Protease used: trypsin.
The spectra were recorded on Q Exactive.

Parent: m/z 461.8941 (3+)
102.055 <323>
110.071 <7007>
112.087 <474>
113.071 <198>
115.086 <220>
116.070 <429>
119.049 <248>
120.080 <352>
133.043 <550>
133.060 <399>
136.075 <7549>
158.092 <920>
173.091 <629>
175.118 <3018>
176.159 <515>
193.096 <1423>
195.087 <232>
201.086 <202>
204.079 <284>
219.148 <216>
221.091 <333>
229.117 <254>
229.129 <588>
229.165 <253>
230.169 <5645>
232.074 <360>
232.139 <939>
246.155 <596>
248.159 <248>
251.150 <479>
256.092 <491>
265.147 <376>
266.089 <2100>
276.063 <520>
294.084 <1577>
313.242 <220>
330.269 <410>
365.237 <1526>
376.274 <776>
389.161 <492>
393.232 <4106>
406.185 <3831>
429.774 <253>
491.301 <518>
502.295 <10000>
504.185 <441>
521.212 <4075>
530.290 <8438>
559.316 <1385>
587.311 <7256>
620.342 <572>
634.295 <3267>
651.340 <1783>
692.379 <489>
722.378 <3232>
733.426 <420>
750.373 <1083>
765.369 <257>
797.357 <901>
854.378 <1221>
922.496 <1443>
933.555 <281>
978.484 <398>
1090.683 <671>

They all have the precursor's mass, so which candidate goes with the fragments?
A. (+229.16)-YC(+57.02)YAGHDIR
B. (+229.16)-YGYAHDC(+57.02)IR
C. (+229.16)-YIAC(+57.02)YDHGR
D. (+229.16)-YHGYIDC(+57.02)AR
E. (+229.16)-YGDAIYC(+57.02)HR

The answer is (+229.16)-YHGYIDC(+57.02)AR, option D. Looking at matched b and y ions, we get 2 for A, 2 for B, 3 for C, 12 for D and 2 for E.

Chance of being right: 99%
Peak annotations: 502.295: a2, 530.290: b2, 136.075: imm. Y, 587.311: b3, 110.071: imm. H, 230.169: intact tag, 393.232: b1, 521.212: y4, 406.185: y3, 634.295: y5, 722.378: a4, 175.118: y1, 365.237: a1, 193.096: int GY-CO, 559.316: a3, 854.378: y7, 750.373: b4, 158.092: y1-NH3, 797.357: y6, 246.155: y2, 229.129: y2-NH3, 133.043: imm. C(cam), 276.063: int DC(+57.02), 389.161: y3-NH3, 112.087: imm. R-NH3, 504.185: y4-NH3, 978.484: b6, 232.074: int C(+57.02)A, 221.091: int GY, 204.079: int C(+57.02)A-CO, 229.117: int ID, 195.087: int HG